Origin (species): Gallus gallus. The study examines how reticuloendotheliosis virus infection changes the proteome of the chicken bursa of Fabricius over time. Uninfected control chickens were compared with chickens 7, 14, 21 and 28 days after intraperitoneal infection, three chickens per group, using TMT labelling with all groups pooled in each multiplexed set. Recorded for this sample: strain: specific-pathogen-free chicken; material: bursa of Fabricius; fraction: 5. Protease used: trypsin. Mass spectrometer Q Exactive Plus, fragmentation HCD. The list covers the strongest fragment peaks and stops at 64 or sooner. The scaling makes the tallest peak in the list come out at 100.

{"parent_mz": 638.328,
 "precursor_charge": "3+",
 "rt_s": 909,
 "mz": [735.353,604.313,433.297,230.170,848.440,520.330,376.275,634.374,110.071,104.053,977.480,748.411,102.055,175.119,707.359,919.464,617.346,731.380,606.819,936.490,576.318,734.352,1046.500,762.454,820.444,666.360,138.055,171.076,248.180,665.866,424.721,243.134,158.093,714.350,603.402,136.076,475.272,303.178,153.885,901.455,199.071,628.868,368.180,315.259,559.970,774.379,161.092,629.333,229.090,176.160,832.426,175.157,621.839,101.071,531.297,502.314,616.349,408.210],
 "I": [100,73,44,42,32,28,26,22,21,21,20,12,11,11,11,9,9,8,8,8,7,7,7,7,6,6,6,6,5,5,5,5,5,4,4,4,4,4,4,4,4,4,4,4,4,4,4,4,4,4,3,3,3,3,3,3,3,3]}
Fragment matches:
376.275: y1+ +K[TMT6plex]
433.297: y2+ +G
520.330: y3+ +S
634.374: y4+ +N
748.411: y5+ +N
936.490: y7+ +ST
475.272: b3+ +[TMT6plex]-SSA
604.313: b4+ +E
735.353: b5+ +M
848.440: b6+ +I
977.480: b7+ +E
502.314: y3-H2O+
617.346: y4-NH3+
731.380: y5-NH3+
832.426: y6-NH3+
919.464: y7-NH3+
1046.500: b8-H2O+
576.318: a4+
707.359: a5+
820.444: a6+
243.134: IE internal
102.055: E immonium
104.053: M immonium
230.170: cleaved tag
Top hit: [TMT6plex]-SSAEMIESTNNSGK[TMT6plex] (confidence 0.99)
PTMs: a TMT 6/10/11-plex tag on the N-terminus and a TMT 6/10/11-plex tag on K14 | Formula: C72[13C]8H135N19[15N]2O30S | Bond coverage: 10 of 13 | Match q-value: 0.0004 | From protein: Zinc finger MYM-type containing 4 (ZMYM4, A0A8V0YM13) | Residues the ladder does not order: S1-A3, S8-T9